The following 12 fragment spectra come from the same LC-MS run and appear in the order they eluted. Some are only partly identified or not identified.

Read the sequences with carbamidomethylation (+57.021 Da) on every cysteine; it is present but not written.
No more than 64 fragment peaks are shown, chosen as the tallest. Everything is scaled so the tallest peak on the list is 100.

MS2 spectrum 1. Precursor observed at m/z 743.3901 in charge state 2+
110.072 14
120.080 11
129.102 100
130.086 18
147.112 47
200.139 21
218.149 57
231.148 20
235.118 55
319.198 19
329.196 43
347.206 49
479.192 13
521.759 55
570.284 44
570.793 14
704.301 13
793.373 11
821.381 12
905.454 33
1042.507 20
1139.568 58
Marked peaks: 147.11 y1 | 905.45 y8 | 1042.51 y9 | 521.76 y9++ | 1139.57 y10 | 570.28 y10++ | 200.14 b2 | 347.21 b3 | 129.10 y1-H2O | 130.09 y1-NH3 | 329.20 b3-H2O | 235.12 internal-PH | 110.07 imm(H) | 120.08 imm(F)
Proposed sequence: KAFPHSN[Deamidated]KEIGEK [0.75]; else something unlisted [0.25]

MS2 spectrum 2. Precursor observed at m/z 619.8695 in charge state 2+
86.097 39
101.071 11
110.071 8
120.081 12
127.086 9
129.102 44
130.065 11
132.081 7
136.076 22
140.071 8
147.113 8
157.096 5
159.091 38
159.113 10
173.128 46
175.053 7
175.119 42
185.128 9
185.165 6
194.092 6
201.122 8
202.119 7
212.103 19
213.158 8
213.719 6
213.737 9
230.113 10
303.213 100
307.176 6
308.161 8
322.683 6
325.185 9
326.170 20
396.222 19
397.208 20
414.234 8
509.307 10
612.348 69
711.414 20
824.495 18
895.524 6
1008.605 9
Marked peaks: 175.12 y1 | 303.21 y2 | 612.35 y5 | 711.41 y6 | 824.50 y7 | 230.11 b2 | 414.23 b4 | 212.10 b2-H2O | 325.19 b3-H2O | 326.17 b3-NH3 | 396.22 b4-H2O | 397.21 b4-NH3 | 509.31 b5-H2O | 101.07 a1 | 202.12 a2 | 185.13 internal-LA | 185.17 internal-LV-CO | 213.16 internal-LV | 86.10 imm(L/I)
Proposed sequence: QTLALVPPDKR at M+1 [0.99]

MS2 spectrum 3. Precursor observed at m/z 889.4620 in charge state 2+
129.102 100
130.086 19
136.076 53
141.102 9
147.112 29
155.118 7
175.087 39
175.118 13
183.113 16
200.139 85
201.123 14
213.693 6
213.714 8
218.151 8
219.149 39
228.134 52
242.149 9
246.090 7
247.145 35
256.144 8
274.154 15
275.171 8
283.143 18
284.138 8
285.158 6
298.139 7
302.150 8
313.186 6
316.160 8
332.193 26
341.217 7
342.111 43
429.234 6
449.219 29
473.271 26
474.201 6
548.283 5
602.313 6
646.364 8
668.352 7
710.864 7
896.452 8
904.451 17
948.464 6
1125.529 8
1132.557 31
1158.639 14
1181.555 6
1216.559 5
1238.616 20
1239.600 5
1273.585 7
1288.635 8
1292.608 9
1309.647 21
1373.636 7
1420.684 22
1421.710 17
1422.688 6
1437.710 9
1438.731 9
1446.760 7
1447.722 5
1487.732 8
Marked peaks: 147.11 y1 | 275.17 y3 | 332.19 y4 | 646.36 y6 | 896.45 y8 | 1125.53 y10 | 1238.62 y11 | 1309.65 y12 | 1437.71 y13 | 228.13 b2 | 341.22 b3 | 1132.56 b10 | 129.10 y1-H2O | 130.09 y1-NH3 | 1292.61 y12-NH3 | 1420.68 y13-NH3 | 200.14 a2 | 313.19 internal-IQA
Proposed sequence: NIIQALNDLDWKGAGK with a sodium ion in place of a proton (+21.982 Da); the site is not settled [0.90]

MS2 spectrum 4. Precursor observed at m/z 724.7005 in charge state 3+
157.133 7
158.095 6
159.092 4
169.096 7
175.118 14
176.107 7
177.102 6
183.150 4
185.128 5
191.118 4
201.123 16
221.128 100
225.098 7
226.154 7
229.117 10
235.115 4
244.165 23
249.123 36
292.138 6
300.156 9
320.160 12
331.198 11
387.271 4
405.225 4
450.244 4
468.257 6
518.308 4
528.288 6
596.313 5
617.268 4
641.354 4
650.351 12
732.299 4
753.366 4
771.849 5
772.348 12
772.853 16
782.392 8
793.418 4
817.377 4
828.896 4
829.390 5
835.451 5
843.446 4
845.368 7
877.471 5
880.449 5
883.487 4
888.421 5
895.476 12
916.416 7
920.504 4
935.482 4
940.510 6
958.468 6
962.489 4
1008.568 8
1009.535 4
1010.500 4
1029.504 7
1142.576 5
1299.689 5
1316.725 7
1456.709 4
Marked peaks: 244.17 y2 | 331.20 y3 | 468.26 y4 | 596.31 y5 | 782.39 y6 | 895.48 y7 | 1008.57 y8 | 1299.69 y11 | 650.35 y11++ | 962.49 y17++ | 249.12 b2 | 320.16 b3 | 226.15 y2-H2O | 450.24 y4-H2O | 877.47 y7-H2O | 221.13 a2 | 157.13 internal-AL-CO | 185.13 internal-AL | 201.12 internal-LD-CO | 225.10 internal-HS | 229.12 internal-LD | 292.14 internal-PGH | 300.16 internal-ALD | 405.23 internal-PGHI | 518.31 internal-PGHIL | 159.09 imm(W)
Proposed sequence: TFALDLN[Ammonia-loss]DPGHILWQHSPK [0.70]; else something unlisted [0.30]

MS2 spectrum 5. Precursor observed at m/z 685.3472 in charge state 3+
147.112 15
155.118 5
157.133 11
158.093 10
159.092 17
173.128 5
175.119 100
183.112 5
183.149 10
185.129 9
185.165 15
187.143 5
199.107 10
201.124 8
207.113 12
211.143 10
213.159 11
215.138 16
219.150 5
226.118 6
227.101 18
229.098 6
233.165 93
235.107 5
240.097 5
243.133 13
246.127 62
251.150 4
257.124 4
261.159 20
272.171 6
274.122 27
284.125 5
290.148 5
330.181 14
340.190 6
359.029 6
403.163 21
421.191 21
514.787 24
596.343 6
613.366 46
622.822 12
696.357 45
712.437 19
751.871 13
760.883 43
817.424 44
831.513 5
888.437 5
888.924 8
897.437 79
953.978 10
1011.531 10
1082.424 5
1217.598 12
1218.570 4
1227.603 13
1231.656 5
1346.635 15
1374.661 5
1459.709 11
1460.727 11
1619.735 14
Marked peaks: no ion series assigned
Proposed sequence: no peptide assigned

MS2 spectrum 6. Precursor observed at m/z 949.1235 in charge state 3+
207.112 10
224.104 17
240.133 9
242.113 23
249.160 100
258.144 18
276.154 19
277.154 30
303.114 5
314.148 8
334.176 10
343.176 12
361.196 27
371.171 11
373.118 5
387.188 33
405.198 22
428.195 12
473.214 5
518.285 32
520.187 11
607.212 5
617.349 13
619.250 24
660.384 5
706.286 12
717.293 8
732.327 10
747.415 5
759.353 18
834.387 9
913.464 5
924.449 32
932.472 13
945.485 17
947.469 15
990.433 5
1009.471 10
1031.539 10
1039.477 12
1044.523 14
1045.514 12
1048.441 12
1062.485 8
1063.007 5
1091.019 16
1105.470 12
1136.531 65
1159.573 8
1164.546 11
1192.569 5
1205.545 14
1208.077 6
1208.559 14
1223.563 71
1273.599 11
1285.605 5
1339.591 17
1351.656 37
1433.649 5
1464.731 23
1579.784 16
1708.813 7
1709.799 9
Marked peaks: 660.38 y6 | 747.42 y7 | 1009.47 y9 | 1223.56 y11 | 913.46 b9 | 1044.52 b10 | 1159.57 y11-CH4SO | 1205.55 y11-H2O | 1136.53 y21-NH3++
Proposed sequence: LKDAQNTAAMLTTFN[Deamidated]DVDM[Oxidation]SAVMALR at M+1 [0.55]; else something unlisted [0.45]

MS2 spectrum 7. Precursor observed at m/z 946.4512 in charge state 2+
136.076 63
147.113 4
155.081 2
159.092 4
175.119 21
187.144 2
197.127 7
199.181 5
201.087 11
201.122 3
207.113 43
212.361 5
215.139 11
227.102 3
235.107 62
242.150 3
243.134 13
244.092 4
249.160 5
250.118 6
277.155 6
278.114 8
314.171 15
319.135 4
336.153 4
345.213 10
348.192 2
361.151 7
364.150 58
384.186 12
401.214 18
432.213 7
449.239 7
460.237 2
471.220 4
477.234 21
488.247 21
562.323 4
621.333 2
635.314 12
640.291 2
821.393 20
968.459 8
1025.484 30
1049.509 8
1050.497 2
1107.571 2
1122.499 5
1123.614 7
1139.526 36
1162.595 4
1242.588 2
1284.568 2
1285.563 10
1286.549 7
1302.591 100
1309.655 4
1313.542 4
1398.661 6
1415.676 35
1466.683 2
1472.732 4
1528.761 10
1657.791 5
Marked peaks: no ion series assigned
Proposed sequence: unidentified

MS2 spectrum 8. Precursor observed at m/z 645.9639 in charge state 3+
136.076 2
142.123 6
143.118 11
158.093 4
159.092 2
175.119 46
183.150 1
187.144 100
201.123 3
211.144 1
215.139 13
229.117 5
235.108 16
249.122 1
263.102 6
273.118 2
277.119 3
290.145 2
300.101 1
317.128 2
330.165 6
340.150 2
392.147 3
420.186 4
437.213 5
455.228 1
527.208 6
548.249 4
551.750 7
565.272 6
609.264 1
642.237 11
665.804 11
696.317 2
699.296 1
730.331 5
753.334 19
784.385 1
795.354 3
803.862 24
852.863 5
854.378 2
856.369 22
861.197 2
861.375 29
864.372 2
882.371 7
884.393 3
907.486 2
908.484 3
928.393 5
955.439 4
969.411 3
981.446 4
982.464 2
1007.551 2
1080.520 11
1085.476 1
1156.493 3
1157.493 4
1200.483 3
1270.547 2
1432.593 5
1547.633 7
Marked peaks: 175.12 y1 | 290.15 y2 | 437.21 y3 | 565.27 y4 | 696.32 y5 | 753.33 y6 | 882.37 y7 | 981.45 y8 | 1080.52 y9 | 609.26 y10++ | 665.80 y11++ | 730.33 y12++ | 803.86 y13++ | 861.38 y14++ | 215.14 b2 | 330.17 b3 | 856.37 b7 | 955.44 b8 | 158.09 y1-NH3 | 273.12 y2-NH3 | 420.19 y3-NH3 | 548.25 y4-NH3 | 340.15 y5-NH3++ | 864.37 y7-H2O | 795.35 y13-NH3++ | 852.86 y14-NH3++ | 187.14 a2 | 201.12 internal-LD-CO | 229.12 internal-LD | 235.11 internal-DF-CO | 249.12 internal-FE-CO | 263.10 internal-DF | 277.12 internal-FE | 317.13 internal-GMQ | 392.15 internal-DFE | 527.21 internal-FELD[Cation:Na]
Proposed sequence: TLDFELDVVEGMQFDR with a sodium ion in place of a proton (+21.982 Da); the site is not settled [0.90]

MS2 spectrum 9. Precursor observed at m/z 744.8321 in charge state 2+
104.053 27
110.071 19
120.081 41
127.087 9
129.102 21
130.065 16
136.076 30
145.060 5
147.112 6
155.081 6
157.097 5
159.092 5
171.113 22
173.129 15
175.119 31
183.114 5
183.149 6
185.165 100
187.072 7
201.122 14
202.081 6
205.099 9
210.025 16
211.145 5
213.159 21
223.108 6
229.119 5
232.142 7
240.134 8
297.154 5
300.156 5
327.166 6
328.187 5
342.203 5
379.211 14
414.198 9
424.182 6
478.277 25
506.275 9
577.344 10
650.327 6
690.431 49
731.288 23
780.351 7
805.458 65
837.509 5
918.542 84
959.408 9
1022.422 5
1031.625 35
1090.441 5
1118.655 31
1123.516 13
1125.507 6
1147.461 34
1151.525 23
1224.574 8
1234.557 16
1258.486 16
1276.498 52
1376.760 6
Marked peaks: 731.29 y6 | 959.41 y8 | 1090.44 y9 | 1147.46 y10 | 1276.50 y11 | 213.16 b2 | 342.20 b3 | 1151.53 b10 | 1258.49 y11-H2O | 1234.56 b11-H2O | 185.17 a2 | 300.16 internal-IEG | 104.05 imm(M)
Proposed sequence: VIEGMIDELETM[Oxidation]A with a sodium ion in place of a proton (+21.982 Da) (unlocalised) [0.90]

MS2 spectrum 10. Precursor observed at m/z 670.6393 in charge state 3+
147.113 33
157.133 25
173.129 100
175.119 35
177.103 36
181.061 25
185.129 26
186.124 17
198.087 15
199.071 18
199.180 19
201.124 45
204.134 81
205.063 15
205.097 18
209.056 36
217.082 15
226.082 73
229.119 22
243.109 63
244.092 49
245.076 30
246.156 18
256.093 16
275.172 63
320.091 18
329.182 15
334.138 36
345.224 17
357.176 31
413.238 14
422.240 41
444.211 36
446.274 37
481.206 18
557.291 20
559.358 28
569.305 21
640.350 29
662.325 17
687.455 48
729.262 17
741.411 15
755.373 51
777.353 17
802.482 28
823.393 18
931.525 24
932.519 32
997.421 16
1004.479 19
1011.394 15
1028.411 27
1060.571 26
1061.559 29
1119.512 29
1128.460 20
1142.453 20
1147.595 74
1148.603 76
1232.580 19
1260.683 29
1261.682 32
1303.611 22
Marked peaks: 147.11 y1 | 204.13 y2 | 275.17 y3 | 422.24 y4 | 569.31 y5 | 640.35 y6 | 777.35 y7 | 1004.48 y9 | 1119.51 y10 | 1232.58 y11 | 243.11 b2 | 186.12 y2-H2O | 226.08 b2-NH3 | 334.14 internal-GFE
Proposed sequence: NQMGFEALDNIDAFFAGK with a sodium ion in place of a proton (+21.982 Da); the site is not settled [0.90]

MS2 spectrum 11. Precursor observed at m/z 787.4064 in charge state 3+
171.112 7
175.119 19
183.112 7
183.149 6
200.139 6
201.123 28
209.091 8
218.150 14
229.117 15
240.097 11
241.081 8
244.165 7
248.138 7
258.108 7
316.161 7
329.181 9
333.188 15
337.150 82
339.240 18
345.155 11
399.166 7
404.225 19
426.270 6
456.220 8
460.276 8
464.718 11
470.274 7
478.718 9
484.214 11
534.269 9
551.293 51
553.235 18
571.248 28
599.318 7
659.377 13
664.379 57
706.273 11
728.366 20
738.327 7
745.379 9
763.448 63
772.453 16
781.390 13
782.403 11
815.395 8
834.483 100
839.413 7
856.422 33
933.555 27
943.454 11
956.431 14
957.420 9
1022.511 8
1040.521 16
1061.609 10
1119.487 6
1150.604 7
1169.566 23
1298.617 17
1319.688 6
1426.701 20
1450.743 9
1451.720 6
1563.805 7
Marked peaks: no ion series assigned
Proposed sequence: no reliable match

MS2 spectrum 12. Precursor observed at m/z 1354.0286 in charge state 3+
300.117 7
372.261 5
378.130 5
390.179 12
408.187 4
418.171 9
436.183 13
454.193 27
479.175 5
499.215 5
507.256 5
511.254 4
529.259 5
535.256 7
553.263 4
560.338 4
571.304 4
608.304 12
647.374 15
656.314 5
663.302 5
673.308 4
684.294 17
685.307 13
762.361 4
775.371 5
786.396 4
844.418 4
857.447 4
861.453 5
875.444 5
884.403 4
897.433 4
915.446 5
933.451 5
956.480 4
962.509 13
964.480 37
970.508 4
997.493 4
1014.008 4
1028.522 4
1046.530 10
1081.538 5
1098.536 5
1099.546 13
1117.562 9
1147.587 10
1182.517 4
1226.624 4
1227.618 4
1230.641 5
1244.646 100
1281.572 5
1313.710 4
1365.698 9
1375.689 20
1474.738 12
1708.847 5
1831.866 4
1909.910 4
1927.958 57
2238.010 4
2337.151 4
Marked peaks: no ion series assigned
Proposed sequence: none found

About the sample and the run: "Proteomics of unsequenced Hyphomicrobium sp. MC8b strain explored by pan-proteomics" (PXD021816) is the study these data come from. The sample originates from Hyphomicrobium sp. MC8b. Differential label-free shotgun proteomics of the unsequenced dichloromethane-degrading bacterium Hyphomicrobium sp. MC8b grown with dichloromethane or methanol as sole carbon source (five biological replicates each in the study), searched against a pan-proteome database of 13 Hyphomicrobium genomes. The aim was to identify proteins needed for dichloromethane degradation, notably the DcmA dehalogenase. Conditions of this sample: strain: MC8b; material: cells; medium: mineral minimal medium; time: exponential phase; genome: PRJEB40967. Protease for the digest: trypsin. Recorded on Q Exactive HF.